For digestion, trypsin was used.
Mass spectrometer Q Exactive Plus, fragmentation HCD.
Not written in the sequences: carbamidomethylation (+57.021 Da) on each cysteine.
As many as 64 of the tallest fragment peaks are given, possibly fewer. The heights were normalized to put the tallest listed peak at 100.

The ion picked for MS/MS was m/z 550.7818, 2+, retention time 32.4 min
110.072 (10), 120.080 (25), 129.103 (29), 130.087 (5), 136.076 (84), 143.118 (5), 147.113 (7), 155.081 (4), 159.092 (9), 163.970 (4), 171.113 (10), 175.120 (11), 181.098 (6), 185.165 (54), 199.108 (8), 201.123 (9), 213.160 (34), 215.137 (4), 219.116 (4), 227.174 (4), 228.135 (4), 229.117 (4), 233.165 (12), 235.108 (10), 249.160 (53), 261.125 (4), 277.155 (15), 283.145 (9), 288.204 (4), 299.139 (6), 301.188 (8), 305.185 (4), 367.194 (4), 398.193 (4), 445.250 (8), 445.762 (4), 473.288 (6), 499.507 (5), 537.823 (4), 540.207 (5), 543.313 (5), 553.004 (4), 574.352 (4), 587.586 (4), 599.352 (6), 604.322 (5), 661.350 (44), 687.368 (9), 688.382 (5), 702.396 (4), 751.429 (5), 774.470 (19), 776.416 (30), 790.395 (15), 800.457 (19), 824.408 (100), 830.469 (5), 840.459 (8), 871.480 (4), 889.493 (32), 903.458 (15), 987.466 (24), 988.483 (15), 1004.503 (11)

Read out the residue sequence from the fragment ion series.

Charge 2+ and m/z 550.7818 put the neutral mass of the precursor at 1099.549 Da.

y series (read from the C-terminus; start 19.018, water plus a proton):
y1 175.120: +156.102 = R
y2 288.204: +113.084 = L/I
y4 473.288: +185.084 = a gap that fits A + N, or G + Q (order open)
y5 604.322: +131.034 = M
y6 661.350: +57.028 = G
y7 824.408: +163.058 = Y
y8 987.466: +163.058 = Y
Last y -> MH+ (whole peptide): 113.09 = L/I

Reading, N- to C-terminus: LYYGM(185.084 Da)LR (unresolved stretches are given as masses). Leu and Ile weigh the same, so both are written L.

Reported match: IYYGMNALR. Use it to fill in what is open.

The gap of 185.084 is NA, calculated 185.080.
The whole peptide comes to 1099.548 Da, against 1099.549 measured.

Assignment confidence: 99%
Matched peaks: 824.41 y(7), 136.08 Y immonium, 249.16 a(2), 661.35 y(6), 987.47 y(8), 277.16 b(2), 175.12 y(1), 473.29 y(4), 604.32 y(5), 288.20 y(2)